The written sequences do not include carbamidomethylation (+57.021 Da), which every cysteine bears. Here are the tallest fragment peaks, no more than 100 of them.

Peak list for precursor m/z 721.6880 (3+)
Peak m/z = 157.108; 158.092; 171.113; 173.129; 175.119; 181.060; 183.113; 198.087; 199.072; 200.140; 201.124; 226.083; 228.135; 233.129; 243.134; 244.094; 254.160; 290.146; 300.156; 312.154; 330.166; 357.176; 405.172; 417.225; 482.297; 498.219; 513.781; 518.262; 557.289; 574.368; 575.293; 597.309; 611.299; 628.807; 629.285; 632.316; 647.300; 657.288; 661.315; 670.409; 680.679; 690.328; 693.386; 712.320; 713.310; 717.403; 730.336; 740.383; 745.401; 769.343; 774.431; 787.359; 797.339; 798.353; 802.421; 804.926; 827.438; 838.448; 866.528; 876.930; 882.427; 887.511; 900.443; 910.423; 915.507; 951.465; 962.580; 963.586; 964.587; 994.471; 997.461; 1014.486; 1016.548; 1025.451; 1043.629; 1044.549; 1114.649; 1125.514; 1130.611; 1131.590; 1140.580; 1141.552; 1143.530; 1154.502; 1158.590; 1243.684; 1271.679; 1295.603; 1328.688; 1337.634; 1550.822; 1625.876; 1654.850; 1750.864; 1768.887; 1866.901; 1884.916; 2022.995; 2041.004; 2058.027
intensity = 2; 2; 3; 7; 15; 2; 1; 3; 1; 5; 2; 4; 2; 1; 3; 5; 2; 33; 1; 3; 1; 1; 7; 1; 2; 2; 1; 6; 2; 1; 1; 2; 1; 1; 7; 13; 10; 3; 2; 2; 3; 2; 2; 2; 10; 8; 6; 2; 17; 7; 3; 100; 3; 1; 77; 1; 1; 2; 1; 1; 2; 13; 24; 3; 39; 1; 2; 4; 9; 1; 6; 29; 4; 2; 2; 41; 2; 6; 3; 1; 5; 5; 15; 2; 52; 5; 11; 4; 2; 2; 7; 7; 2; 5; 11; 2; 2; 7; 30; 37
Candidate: not identified

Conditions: Derived from Verticillium dahliae JR2. Sample conditions: strain: JR2; material: mycelium; medium: simulated xylem medium; time: 2 days; extract: GFP pull-down eluate. The proteins were cleaved with trypsin. For these measurements the instrument was Q Exactive HF. The software merged each recognised isotope cluster into one peak at charge 1.